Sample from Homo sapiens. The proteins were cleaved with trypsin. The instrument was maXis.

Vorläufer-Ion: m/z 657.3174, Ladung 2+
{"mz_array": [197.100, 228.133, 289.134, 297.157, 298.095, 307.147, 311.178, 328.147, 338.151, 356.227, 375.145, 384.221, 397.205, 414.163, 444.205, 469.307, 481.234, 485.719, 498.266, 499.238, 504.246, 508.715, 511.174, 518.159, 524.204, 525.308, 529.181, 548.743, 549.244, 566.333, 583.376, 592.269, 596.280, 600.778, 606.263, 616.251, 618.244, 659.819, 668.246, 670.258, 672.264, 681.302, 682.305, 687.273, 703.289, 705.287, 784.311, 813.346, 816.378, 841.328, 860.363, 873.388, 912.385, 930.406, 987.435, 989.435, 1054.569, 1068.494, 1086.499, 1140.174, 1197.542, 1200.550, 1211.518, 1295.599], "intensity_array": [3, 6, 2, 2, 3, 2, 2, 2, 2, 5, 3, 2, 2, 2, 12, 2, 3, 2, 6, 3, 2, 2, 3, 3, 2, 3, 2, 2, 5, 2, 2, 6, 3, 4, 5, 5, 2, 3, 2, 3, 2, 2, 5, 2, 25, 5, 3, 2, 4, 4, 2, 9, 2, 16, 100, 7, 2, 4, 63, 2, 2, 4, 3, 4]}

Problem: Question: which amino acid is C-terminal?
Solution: It is lysine (K).

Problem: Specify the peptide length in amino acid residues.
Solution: The peptide is 13 residues long.

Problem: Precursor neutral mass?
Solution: 1312.620 Da, the result of (m/z minus 1.00728) times 2.

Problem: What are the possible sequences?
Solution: INVGGGLSGDHC[Carbamidomethyl]K
Confidence: 99%

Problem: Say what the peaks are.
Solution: b2 at 228.133 | y2-H2O at 289.134 | int HC[Carbamidomethyl] at 298.095 | y2 at 307.147 | a4 at 356.227 | b4 at 384.221 | y3 at 444.205 | b6-NH3 at 481.234 | b6 at 498.266 | b11++ at 504.246 | y12-NH3++ at 592.269 | y12++ at 600.778 | y5 at 616.251 | y6 at 703.289 | y7 at 816.378 | y8 at 873.388 | y9-H2O at 912.385 | y9 at 930.406 | y10 at 987.435 | y11-H2O at 1068.494 | y11 at 1086.499 | y12 at 1200.550

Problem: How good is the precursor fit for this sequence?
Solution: m/z (calc) = 657.3170; error = +0.7 ppm.

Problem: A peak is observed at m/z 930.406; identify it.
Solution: mz=930.406; ion=y9; description=the last 9 residues (GGLSGDHCK), charge 1+

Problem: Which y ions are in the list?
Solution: y2, y3, y5, y6, y7, y8, y9, y10, y11 and y12.

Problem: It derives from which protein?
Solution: Complement component C8 alpha chain (C8A, P07357), residues 388 to 400.